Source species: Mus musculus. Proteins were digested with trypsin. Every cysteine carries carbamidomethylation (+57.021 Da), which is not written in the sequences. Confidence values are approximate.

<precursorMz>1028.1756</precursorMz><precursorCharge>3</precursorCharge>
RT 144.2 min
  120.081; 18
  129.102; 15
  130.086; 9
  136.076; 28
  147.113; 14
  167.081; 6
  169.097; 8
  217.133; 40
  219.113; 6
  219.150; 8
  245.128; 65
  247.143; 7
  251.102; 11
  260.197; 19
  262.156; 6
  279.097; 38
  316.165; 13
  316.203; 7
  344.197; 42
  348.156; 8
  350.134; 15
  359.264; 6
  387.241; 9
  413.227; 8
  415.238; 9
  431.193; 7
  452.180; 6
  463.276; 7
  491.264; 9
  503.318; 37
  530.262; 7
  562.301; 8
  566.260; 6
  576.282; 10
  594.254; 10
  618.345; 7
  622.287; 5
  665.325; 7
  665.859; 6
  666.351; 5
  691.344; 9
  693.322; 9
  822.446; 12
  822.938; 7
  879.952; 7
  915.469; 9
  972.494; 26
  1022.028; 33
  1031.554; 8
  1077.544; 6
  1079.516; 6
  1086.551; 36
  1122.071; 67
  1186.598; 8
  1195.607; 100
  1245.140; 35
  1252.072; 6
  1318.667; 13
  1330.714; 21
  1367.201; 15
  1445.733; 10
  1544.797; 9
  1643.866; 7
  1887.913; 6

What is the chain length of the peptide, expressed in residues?
27 residues in total.

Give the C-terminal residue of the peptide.
Lysine [K].

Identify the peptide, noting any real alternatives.
1) YDAPFVFAEVNADVVDWIRQEDGSVLK (0.99)

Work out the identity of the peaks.
120.081 -> F immonium, 129.102 -> y1-H2O, 130.086 -> y1-NH3, 136.076 -> Y immonium, 147.113 -> y1, 169.097 -> int. AP, 217.133 -> int. PF-CO, 219.113 -> int. FA, 219.150 -> int. FV-CO, 245.128 -> int. PF, 247.143 -> int. FV, 251.102 -> a2, 260.197 -> y2, 279.097 -> b2, 316.165 -> int. APF, 344.197 -> int. PFV, 348.156 -> int. FAE, 350.134 -> b3, 359.264 -> y3, 431.193 -> int. DAPF, 491.264 -> int. PFVF, 503.318 -> y5, 562.301 -> int. PFVFA, 566.260 -> a5, 594.254 -> b5, 618.345 -> y6, 665.325 -> a6, 665.859 -> y11 2+, 691.344 -> int. PFVFAE, 693.322 -> b6, 822.446 -> y14 2+, 879.952 -> y15 2+, 915.469 -> y16 2+, 972.494 -> y17 2+, 1022.028 -> y18 2+, 1031.554 -> y9, 1077.544 -> y19-H2O 2+, 1086.551 -> y19 2+, 1122.071 -> y20 2+, 1186.598 -> y21-H2O 2+, 1195.607 -> y21 2+, 1245.140 -> y22 2+, 1318.667 -> y23 2+, 1330.714 -> y11, 1367.201 -> y24 2+, 1445.733 -> y12, 1544.797 -> y13, 1643.866 -> y14

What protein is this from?
Protein-glutamine gamma-glutamyltransferase 2 (Tgm2, P21981), residues 388 to 414.